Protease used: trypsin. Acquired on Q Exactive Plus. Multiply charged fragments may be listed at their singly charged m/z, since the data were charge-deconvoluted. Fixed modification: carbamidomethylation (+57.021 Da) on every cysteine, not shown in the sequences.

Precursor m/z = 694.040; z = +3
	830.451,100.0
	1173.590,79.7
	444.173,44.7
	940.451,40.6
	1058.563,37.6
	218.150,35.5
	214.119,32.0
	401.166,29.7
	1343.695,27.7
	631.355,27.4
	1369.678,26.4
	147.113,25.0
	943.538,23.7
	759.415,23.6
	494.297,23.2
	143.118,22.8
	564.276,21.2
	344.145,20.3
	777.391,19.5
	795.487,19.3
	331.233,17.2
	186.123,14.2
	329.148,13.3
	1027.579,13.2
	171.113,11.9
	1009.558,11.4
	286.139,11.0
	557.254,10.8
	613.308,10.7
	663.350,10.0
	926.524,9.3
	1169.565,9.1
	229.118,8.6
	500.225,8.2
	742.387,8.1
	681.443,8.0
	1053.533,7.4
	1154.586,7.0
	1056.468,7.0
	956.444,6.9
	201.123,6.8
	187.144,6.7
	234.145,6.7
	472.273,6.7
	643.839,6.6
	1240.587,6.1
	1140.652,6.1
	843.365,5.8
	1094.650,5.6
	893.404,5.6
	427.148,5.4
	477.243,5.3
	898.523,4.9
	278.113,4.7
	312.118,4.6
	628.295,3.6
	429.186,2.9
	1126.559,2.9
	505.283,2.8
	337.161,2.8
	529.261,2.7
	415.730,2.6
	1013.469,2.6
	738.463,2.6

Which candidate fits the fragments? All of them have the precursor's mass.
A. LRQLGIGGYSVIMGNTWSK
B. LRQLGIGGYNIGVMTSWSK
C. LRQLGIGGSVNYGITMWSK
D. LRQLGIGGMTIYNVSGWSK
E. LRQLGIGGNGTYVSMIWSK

D - LRQLGIGGMTIYNVSGWSK.

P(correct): 0.99
Annotated peaks:
ion	m/z
y1	147.113
y2	234.145
y4	477.243
b10-H2O²⁺	505.283
y5	564.276
b12-NH3²⁺	643.839
y6	663.350
b6	681.443
b7	738.463
y7	777.391
b8	795.487
b9	926.524
y8	940.451
b10-H2O	1009.558
b10	1027.579
y9	1053.533
b11	1140.652
y10	1154.586